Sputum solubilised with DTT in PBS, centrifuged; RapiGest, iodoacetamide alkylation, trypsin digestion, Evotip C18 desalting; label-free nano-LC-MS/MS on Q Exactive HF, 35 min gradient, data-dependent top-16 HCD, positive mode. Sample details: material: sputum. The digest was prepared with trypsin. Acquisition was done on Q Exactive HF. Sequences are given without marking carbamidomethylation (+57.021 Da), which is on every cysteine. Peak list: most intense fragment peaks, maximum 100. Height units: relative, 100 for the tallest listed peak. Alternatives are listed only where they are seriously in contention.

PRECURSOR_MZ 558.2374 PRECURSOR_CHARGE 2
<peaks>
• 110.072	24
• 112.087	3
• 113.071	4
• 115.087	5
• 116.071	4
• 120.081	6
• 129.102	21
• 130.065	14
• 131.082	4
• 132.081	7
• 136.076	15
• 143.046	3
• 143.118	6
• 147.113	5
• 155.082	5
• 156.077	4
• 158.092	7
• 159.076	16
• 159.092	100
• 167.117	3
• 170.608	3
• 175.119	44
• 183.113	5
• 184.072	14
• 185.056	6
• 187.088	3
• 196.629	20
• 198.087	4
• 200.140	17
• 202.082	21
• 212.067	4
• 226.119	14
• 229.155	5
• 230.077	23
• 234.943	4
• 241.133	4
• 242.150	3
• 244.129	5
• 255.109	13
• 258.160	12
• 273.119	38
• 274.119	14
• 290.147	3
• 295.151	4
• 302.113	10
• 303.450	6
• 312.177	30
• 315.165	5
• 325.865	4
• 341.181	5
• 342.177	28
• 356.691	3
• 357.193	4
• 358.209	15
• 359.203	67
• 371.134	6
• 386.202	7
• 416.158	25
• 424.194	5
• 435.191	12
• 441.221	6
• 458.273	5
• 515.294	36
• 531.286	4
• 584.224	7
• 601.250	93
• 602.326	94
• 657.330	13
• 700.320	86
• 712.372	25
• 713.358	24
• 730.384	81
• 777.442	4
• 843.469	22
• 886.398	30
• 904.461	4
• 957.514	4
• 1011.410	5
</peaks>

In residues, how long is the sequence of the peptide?
Peptide length = 8 residues.

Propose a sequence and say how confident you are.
{"NDWVCEHR": "99%"}

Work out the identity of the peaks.
175.119 y1, 312.177 y2, 441.221 y3, 601.250 y4, 700.320 y5, 886.398 y6, 230.077 b2, 416.158 b3, 158.092 y1-NH3, 295.151 y2-NH3, 424.194 y3-NH3, 584.224 y4-NH3, 435.191 y6-NH3^2, 212.067 b2-H2O, 202.082 a2, 110.072 Imm-H, 112.087 Imm-R-NH3, 159.092 Imm-W

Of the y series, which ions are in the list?
y1, y2, y3, y4, y5 and y6.

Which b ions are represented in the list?
b2 and b3.

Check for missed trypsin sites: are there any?
No site was missed.

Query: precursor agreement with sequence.
The expected m/z is 558.2380, making the error -1.1 ppm.